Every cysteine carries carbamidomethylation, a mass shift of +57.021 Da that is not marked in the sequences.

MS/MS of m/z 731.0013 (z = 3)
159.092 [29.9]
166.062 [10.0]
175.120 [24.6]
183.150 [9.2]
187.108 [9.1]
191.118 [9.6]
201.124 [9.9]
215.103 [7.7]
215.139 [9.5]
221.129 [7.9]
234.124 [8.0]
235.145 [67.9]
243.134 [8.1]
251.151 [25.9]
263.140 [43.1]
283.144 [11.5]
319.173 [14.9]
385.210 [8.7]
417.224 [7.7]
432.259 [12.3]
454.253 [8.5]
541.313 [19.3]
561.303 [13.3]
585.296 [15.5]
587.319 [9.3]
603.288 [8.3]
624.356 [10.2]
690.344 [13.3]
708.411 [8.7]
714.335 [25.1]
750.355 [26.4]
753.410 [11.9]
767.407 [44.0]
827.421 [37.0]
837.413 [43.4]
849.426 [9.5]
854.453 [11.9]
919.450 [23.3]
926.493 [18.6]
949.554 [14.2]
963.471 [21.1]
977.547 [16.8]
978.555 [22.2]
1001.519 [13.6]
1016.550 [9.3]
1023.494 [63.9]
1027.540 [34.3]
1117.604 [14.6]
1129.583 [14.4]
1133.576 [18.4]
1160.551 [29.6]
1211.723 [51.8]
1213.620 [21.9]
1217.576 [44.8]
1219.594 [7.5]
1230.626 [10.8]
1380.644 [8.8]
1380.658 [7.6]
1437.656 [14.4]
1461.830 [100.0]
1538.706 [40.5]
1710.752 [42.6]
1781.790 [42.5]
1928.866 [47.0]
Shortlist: {"VYFAGDTGYGHWFEEIGSR": "99%"}
Modifications: none
Calculated mass: 2189.9807 Da
Intensity explained: 44%
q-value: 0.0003
Species: Streptomyces rimosus
Neutral mass: 2189.982 Da
Order taken from the database: V1-Y2, G5-D6, G17-S18
Interpreted peaks:
175.120 y1
319.173 y3
432.259 y4
561.303 y5
690.344 y6
837.413 y7
1023.494 y8
1160.551 y9
1217.576 y10
1380.644 y11
1437.656 y12
1538.706 y13
1710.752 y15
1781.790 y16
1928.866 y17
263.140 b2
235.145 a2
215.139 int(EI-CO)
243.134 int(EI)
159.092 Imm-W

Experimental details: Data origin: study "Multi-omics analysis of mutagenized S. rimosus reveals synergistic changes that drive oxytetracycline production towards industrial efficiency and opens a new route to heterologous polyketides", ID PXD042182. Sample species: Streptomyces rimosus subsp. rimosus. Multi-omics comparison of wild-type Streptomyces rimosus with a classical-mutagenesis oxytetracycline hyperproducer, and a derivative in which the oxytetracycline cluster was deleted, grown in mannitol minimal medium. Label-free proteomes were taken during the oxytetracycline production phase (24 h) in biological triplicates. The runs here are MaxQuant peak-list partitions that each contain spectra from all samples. Experimental condition: material: cells. The proteins were cleaved with trypsin. Tandem mass spectra were obtained on Q Exactive HF. These are deconvoluted peaks, so an ion of higher charge, the precursor included, can appear at its 1+ m/z.